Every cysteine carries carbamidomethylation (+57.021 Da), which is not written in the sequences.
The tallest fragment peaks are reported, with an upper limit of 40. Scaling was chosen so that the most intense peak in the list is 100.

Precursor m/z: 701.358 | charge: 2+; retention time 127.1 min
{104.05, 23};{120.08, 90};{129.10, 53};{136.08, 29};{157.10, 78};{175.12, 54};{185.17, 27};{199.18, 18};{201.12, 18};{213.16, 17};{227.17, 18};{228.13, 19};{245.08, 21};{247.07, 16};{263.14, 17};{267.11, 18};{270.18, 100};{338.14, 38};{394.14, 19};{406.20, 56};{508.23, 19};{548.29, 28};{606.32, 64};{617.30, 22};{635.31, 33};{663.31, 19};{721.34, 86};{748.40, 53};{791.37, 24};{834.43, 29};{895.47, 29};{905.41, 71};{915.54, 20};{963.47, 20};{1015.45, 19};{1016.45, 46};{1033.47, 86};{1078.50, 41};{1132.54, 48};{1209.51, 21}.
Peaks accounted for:
104.05 → immonium M
129.10 → a1
157.10 → b1
175.12 → y1
185.17 → int(LV-28)
213.16 → int(LV)
228.13 → int(VQ)
245.08 → int(DE)
270.18 → b2
508.23 → y8-18(2+)
548.29 → y4
663.31 → y5
791.37 → y6
905.41 → y7
1015.45 → y8-18
1016.45 → y8-17
1033.47 → y8
1132.54 → y9
Assignment: (carb)-LLVQNQDEMIR
Conf.: 85%
Modifications: carbamylation on the N-terminus; Calculated mass: 1400.7082 Da; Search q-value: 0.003; Protein: ADP/ATP translocase (DPMN_023716, A0A9D4RBM8); Location: 40-50; Observed mass: 1400.701 Da; Residues the ladder does not order: E8-I10

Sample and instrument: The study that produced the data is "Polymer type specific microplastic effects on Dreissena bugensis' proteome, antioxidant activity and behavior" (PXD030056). The sample derives from Dreissena rostriformis bugensis. Sample conditions: material: digestive gland. The protease here was trypsin. Spectrometer: Q Exactive HF-X.